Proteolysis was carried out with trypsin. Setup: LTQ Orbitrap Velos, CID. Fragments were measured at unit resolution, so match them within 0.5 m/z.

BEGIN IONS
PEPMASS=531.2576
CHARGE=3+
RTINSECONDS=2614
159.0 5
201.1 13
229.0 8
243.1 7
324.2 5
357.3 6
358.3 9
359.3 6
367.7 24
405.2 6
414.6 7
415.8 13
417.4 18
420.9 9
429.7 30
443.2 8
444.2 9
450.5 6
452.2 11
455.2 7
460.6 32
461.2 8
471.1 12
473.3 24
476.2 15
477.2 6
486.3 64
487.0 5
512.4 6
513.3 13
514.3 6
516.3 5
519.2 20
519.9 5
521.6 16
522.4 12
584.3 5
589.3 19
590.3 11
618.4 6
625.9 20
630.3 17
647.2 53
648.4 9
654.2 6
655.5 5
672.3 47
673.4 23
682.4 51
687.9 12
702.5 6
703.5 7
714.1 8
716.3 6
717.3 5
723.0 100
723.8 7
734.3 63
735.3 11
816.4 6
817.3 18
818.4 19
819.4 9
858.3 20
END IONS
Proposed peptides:
#1 DLKVSEWSDDQAAK | secure, 99%
Elemental formula: C68H106N18O26
Calculated monoisotopic mass: 1590.7526 Da
Order not shown by the fragments: D1-L2, V4-E6, D9-A12
Fragment assignments:
159.0	imm(W)
201.1	a2 or y2-NH3
229.0	b2
324.2	y6++
357.3	b3
367.7	y7++
420.9	b7-H2O++
429.7	b7++
460.6	y8++
473.3	b8++
618.4	y11++
647.2	y6
648.4	y6 M+1
654.2	b6-H2O
672.3	b6
673.4	b6 M+1
682.4	y12++
687.9	b12++
723.0	b13++
734.3	y7
735.3	y7 M+1
858.3	b7